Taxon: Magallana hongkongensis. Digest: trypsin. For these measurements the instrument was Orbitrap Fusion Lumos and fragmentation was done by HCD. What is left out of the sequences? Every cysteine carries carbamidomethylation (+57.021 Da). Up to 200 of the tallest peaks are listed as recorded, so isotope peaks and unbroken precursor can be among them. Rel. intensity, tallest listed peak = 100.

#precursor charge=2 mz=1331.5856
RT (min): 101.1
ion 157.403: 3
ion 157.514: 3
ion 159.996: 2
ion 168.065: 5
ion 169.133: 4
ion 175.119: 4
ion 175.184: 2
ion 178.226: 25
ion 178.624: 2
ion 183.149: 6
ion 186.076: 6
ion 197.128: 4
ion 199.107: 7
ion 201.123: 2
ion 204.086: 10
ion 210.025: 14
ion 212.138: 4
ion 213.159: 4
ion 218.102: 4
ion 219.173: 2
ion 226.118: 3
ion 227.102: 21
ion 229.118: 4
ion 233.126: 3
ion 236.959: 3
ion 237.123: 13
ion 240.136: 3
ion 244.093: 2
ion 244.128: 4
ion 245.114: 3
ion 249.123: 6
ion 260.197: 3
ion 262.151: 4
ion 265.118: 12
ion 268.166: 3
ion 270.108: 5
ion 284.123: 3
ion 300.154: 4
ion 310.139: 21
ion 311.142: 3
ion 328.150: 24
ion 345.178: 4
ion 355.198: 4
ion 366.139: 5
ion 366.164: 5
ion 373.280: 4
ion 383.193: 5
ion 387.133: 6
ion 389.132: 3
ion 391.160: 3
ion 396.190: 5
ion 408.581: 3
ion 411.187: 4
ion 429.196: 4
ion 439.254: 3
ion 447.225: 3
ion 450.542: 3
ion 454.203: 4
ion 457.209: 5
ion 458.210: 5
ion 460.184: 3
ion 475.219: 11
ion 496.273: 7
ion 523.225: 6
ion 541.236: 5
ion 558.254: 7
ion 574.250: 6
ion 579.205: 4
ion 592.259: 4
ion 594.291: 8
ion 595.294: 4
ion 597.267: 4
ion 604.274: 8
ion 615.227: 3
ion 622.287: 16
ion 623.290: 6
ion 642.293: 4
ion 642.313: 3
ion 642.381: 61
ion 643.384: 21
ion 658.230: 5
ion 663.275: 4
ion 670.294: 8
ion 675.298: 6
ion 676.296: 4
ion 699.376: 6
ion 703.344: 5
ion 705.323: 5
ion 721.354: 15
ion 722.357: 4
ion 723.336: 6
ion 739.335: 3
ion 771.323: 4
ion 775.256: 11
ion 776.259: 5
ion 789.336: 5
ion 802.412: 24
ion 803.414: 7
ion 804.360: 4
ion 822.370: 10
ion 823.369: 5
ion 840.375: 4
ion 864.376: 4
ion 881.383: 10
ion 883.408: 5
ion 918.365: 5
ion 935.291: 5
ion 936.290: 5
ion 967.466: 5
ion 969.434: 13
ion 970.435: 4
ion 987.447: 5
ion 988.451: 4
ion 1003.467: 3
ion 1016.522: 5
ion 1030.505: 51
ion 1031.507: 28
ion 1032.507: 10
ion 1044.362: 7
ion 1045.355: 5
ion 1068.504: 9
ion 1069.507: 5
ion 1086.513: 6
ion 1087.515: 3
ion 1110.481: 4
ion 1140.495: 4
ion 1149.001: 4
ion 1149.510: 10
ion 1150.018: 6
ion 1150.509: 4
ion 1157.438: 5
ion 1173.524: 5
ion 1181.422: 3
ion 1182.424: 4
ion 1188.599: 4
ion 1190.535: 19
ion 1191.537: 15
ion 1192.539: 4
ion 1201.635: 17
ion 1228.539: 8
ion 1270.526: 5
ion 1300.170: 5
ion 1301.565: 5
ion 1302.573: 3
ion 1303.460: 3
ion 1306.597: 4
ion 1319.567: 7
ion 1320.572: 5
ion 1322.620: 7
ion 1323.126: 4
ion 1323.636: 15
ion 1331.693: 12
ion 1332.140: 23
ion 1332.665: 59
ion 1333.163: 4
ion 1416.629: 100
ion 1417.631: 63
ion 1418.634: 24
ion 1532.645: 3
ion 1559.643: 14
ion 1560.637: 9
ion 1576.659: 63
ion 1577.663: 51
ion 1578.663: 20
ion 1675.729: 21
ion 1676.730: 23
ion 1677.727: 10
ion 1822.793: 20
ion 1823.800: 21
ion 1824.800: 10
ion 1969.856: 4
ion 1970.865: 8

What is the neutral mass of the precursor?
The value is 2661.157 Da, the product of (m/z − 1.00728) and 2.

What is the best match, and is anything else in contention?
TYTPETFFVCPECPMCPGDILK
Chance of being right: 99%
Lower-ranked matches: none

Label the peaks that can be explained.
internal TP (199.107); internal DI-CO (201.123); internal PE (227.102); internal DI (229.118); a2+ (237.123); internal TF (249.123); y2+ (260.197); b2+ (265.118); internal PGD (270.108); internal TPE-H2O (310.139); internal TPE-H2O isotope (311.142); internal TPE (328.150); b3+ (366.164); y3+ (373.280); internal PGDI (383.193); internal CPE (387.133); internal CPM (389.132); internal TFF (396.190); internal TPET (429.196); internal PETF (475.219); internal PGDIL (496.273); b5-H2O+ (574.250); b5+ (592.259); internal PECPM (615.227); internal PETFF (622.287); internal PETFF isotope (623.290); y6+ (642.381); y6+ isotope (643.384); internal PMCPGD (658.230); b6-H2O+ (675.298); b6-H2O+ isotope (676.296); internal PETFFV (721.354); internal PETFFV isotope (722.357); internal PECPMC (775.256); internal PECPMC isotope (776.259); y7+ (802.412); y7+ isotope (803.414); b7-H2O+ (822.370); b7-H2O+ isotope (823.369); b7+ (840.375); b8-H2O+ (969.434); b8-H2O+ isotope (970.435); b8+ (987.447); b8+ isotope (988.451); y9+ (1030.505); y9+ isotope (1031.507); y9+ 2nd isotope (1032.507); b9-H2O+ (1068.504); b9-H2O+ isotope (1069.507); b9+ (1086.513); b9+ isotope (1087.515); y19-NH3++ (1140.495); y19++ (1149.001); y19++ isotope (1149.510); y19++ 2nd isotope (1150.018); y10+ (1190.535); y10+ isotope (1191.537); y10+ 2nd isotope (1192.539); b10-H2O+ (1228.539); y11-H2O+ (1301.565); y11-H2O+ isotope (1302.573); y11+ (1319.567); y11+ isotope (1320.572); y12+ (1416.629); y12+ isotope (1417.631); y12+ 2nd isotope (1418.634); y13-NH3+ (1559.643); y13-NH3+ isotope (1560.637); y13+ (1576.659); y13+ isotope (1577.663); y13+ 2nd isotope (1578.663); y14+ (1675.729); y14+ isotope (1676.730); y14+ 2nd isotope (1677.727); y15+ (1822.793); y15+ isotope (1823.800); y15+ 2nd isotope (1824.800); y16+ (1969.856); y16+ isotope (1970.865)

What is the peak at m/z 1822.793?
The peak at m/z 1822.793 belongs to y15+, i.e. the last 15 residues (FVCPECPMCPGDILK), charge 1+.

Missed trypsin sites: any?
None were missed.

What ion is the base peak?
Ion: y12+. m/z: 1416.629. Corresponds to the last 12 residues (PECPMCPGDILK), charge 1+.